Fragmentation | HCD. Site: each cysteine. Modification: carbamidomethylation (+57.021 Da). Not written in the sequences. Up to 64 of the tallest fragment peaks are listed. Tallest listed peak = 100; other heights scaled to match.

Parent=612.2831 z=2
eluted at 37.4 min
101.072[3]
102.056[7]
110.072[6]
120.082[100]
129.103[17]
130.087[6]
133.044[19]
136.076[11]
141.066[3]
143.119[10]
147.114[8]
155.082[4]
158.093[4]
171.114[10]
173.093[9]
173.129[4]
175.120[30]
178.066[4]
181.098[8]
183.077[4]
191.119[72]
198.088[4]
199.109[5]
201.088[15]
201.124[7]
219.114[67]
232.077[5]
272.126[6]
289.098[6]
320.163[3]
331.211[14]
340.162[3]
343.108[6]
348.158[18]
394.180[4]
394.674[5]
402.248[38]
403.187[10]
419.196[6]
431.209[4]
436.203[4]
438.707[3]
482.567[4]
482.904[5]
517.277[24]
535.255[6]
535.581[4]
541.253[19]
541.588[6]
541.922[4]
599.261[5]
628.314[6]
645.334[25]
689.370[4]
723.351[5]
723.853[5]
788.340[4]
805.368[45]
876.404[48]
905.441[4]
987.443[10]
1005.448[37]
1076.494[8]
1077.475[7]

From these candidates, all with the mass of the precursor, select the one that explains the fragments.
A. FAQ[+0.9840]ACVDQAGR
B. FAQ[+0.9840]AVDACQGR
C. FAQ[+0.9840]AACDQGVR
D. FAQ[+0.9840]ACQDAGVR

Candidate D.

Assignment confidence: very high
Peak annotations: 175.12 = y1, 331.21 = y3, 402.25 = y4, 517.28 = y5, 645.33 = y6, 805.37 = y7, 403.19 = y7²⁺, 876.40 = y8, 438.71 = y8²⁺, 1005.45 = y9, 1076.49 = y10, 219.11 = b2, 348.16 = b3, 419.20 = b4, 158.09 = y1-NH3, 628.31 = y6-NH3, 788.34 = y7-NH3, 394.18 = y7-H2O²⁺, 394.67 = y7-NH3²⁺, 987.44 = y9-H2O, 191.12 = a2, 320.16 = a3, 173.09 = int. AQ[+0.9840]-CO, 201.09 = int. AQ[+0.9840], 232.08 = int. AC, 272.13 = int. AQ[+0.9840]A, 289.10 = int. CQ, 101.07 = imm(Q), 120.08 = imm(F), 133.04 = imm(C(cam))